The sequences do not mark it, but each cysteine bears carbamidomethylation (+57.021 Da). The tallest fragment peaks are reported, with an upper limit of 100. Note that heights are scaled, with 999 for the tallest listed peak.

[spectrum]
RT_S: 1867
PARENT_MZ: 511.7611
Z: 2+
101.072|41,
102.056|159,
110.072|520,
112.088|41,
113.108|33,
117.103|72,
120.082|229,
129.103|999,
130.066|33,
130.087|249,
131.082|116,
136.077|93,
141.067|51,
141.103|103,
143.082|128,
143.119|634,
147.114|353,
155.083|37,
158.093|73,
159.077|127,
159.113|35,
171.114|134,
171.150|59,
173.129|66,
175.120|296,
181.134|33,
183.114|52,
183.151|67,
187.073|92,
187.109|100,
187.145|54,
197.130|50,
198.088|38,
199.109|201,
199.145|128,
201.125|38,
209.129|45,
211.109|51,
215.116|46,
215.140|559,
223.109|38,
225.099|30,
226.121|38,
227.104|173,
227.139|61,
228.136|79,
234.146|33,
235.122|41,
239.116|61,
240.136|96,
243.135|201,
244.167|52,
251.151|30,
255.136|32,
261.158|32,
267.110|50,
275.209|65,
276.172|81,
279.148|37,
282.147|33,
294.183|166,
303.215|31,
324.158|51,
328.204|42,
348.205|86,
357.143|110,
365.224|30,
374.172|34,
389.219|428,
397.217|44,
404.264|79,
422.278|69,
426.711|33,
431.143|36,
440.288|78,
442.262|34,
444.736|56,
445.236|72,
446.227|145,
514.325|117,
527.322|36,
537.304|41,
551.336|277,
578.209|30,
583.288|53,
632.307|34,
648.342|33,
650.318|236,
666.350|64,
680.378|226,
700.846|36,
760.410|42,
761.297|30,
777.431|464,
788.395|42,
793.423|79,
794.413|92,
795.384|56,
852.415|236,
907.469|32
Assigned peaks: 147.114 y1 +K; 275.209 y2 +K; 422.278 y3 +F; 537.304 y4 +D; 666.350 y5 +E; 852.415 y7 +GE; 426.711 y7^2; 171.114 b2 +GL; 228.136 b3 +G; 129.103 y1-H2O; 130.087 y1-NH3; 648.342 y5-H2O; 143.119 a2; 431.143 internal GEED; 102.056 imm. E; 120.082 imm. F
Putative IDs:
1. GLGEEDFKK, 90%
Calculated monoisotopic mass: 1021.5080 Da
Matched intensity: 30%
Bond coverage: 7 of 8
Protein: Serine hydroxymethyltransferase, cytosolic (SHM2, O13426)

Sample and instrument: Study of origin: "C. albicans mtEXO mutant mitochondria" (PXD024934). Source species: Candida albicans. Conditions of this sample: material: isolated mitochondria; extract: FASP trypsin digest. The proteins had been digested by trypsin. Measured on LTQ Orbitrap Elite (HCD).